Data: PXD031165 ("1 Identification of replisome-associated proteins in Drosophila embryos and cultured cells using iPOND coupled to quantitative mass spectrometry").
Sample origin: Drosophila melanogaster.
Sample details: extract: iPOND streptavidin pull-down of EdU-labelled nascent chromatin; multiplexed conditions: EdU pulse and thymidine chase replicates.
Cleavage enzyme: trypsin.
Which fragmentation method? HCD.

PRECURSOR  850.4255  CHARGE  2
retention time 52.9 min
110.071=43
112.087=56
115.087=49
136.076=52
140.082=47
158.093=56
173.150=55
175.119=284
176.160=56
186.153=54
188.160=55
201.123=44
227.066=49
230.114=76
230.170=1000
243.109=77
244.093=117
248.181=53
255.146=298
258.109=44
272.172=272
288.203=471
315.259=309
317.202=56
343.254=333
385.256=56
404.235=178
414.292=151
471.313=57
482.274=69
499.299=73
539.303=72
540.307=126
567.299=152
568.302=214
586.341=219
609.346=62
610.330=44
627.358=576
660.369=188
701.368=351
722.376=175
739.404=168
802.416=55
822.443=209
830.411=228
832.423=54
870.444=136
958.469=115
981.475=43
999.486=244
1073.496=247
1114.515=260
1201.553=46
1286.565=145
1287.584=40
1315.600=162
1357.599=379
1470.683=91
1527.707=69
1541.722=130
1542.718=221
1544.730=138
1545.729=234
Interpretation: [TMT6plex]-IAGDDEQDQNIPR
Conf.: confident, 99%
Modifications: a TMT 6/10/11-plex tag on the N-terminus; Theoretical neutral mass: 1698.8376 Da; Intensity explained: 65%; Protein match: Fragile X messenger ribonucleoprotein 1 homolog (Fmr1, Q9NFU0); Protein positions: 324-336; Measured neutral mass: 1698.836 Da
Annotated peaks:
- 230.170: tag ion
- 627.358: y5
- 1357.599: y12
- 701.368: b5
- 343.254: b1
- 315.259: a1
- 255.146: y2-NH3
- 175.119: y1
- 272.172: y2
- 1114.515: y9
- 1073.496: b8
- 999.486: y8
- 830.411: b6
- 586.341: b4
- 1315.600: b10
- 414.292: b2
- 1286.565: y11
- 870.444: y7
- 244.093: internal-QD
- 958.469: b7
- 243.109: internal-QN
- 230.114: internal-EQ-CO
- 499.299: y4
- 482.274: y4-NH3
- 471.313: b3
- 112.087: imm R-NH3
- 385.256: y3
- 158.093: y1-NH3
- 802.416: a6
- 1201.553: b9
- 610.330: y5-NH3
- 258.109: internal-EQ
- 981.475: y8-H2O